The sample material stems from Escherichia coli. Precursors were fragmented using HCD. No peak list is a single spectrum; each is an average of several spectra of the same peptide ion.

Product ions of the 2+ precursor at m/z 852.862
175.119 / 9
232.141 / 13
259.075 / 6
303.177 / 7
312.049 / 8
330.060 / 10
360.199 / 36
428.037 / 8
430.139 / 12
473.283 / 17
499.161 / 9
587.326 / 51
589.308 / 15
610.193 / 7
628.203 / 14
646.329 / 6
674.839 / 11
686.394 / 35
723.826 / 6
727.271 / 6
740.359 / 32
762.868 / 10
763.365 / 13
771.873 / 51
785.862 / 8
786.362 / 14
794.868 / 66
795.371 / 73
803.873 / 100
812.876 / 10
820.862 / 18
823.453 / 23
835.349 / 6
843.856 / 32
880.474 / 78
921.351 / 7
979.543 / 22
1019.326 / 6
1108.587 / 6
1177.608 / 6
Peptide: Q(-17.03)M(+15.99)GNS(+79.97)EVGHVNLGAGR
Posterior probability: 99%
Modified residues: cyclisation to pyroglutamate on Q1, oxidation on M2 and phosphorylation on S5 | Formula: C65H106N23O27PS | Matched intensity: 64% | Organism: Escherichia coli
Matched peaks: 175.119 y1, 232.141 y2, 303.177 y3, 360.199 y4, 473.283 y5, 587.326 y6, 686.394 y7, 823.453 y8, 880.474 y9, 979.543 y10, 1108.587 y11, 723.826 y14++, 259.075 b2, 430.139 b4, 1019.326 b9, 1177.608 y12-H3PO4, 589.308 y12-H3PO4++, 646.329 y13-H3PO4++, 674.839 y14-H3PO4++, 499.161 b5-H3PO4, 628.203 b6-H3PO4, 727.271 b7-H3PO4, 921.351 b9-H3PO4, 803.873 p-H3PO4++, 820.862 p-CH4SO++, 843.856 p-H2O++